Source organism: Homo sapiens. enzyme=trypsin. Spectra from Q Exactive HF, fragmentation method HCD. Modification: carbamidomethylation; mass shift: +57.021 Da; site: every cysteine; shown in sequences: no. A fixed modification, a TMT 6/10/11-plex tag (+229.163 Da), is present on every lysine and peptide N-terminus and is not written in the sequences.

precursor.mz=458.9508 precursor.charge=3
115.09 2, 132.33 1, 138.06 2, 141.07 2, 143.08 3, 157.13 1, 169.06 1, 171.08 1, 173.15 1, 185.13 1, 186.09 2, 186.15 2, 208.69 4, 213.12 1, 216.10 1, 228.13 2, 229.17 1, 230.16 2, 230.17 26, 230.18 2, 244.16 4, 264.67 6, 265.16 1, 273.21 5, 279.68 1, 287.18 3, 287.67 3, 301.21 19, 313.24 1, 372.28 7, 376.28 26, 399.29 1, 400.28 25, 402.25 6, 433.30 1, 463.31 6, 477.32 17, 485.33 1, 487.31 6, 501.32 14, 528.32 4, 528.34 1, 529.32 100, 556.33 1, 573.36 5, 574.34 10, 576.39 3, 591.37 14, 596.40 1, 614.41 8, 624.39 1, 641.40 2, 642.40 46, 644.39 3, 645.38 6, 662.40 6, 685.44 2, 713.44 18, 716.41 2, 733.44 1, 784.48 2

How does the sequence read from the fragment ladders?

Neutral mass 1373.831 Da (precursor m/z 458.9508, 3+).

y ions in order from the C-terminus, measured from water plus a proton (19.018):
y1 376.28: +357.26 = K(+229.16)
y2 477.32: +101.04 = T
y3 591.37: +114.05 = N
y4 662.40: +71.03 = A
y5 733.44: +71.04 = A
From the last y ion to the intact peptide (MH+): 641.40 = a stretch that the mass alone does not identify

b-ion series, N-terminus onward, starting at 1.007 (a proton):
b1 301.21: +300.20 = A with the terminal +229.16
b2 400.28: +99.07 = V
b3 529.32: +129.04 = E
b4 642.40: +113.08 = L/I
b5 713.44: +71.04 = A
b6 784.48: +71.04 = A
MH+ minus water minus the last b ion: 572.35 = a stretch that the mass alone does not identify

AVELAANTK is the matched peptide, and its calculated mass is 1373.828 Da. The masses do not tell L from I, so that choice is not read from the ladders.

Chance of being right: 0.99
Peak labels: [(376.28, "y1"), (477.32, "y2"), (591.37, "y3"), (662.40, "y4"), (733.44, "y5"), (301.21, "b1"), (400.28, "b2"), (529.32, "b3"), (642.40, "b4"), (713.44, "b5"), (784.48, "b6"), (230.16, "y2-H2O 2+"), (573.36, "y3-H2O"), (574.34, "y3-NH3"), (287.18, "y3-H2O 2+"), (287.67, "y3-NH3 2+"), (644.39, "y4-H2O"), (645.38, "y4-NH3"), (716.41, "y5-NH3"), (624.39, "b4-H2O"), (273.21, "a1"), (372.28, "a2"), (501.32, "a3"), (614.41, "a4"), (685.44, "a5"), (115.09, "internal-AA-CO"), (143.08, "internal-AA"), (185.13, "internal-LA"), (186.09, "internal-AN"), (216.10, "internal-NT"), (230.17, "intact tag")]